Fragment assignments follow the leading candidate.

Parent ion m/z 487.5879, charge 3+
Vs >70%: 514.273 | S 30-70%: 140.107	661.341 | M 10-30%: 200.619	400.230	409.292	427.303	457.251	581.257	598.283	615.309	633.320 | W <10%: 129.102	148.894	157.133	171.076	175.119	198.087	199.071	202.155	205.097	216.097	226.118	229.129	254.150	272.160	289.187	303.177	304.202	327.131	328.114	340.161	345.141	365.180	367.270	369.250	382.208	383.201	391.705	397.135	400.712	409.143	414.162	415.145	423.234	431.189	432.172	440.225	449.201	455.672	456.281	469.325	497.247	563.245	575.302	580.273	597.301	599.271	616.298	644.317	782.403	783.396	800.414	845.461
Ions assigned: y1 (175.119), y3 (303.177), y4 (400.230), y4(2+) (200.619), y5 (457.251), y5(2+) (229.129), y6 (514.273), y7 (661.341), y8 (845.461), y8(2+) (423.234), b2 (216.097), b3 (345.141), b4 (432.172), b5 (616.298), b6 (800.414), b6(2+) (400.712), y4-NH3 (383.201), y5-NH3 (440.225), y6-NH3 (497.247), y7-NH3 (644.317), b2-H2O (198.087), b2-NH3 (199.071), b3-H2O (327.131), b3-NH3 (328.114), b4-H2O (414.162), b4-NH3 (415.145), b5-H2O (598.283), b5-NH3 (599.271), b6-H2O (782.403), b6-H2O(2+) (391.705), int(FG) (205.097), int(PGA) (226.118), int(SK[+56.0262]-H2O) (254.150), int(SK[+56.0262]) (272.160), int(K[+56.0262]K[+56.0262]) (369.250), int(SK[+56.0262]K[+56.0262]) (456.281)
Matches:
* QSESK[+56.0262]K[+56.0262]FGGPGAR, 0.90
Mods: propionylation on K5 and propionylation on K6
Molecular formula: C63H101N19O21
Monoisotopic mass: 1459.7419 Da
Matched intensity: 62%
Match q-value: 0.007
Neutral mass: 1459.742 Da
Residues whose order the peaks leave open: Q1-S2, G11-A12

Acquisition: Sample conditions: organism: Acanthamoeba castellanii; extract: acid-extracted histones. The peptides result from digestion with trypsin. Data were collected with HCD fragmentation on Orbitrap Fusion Lumos.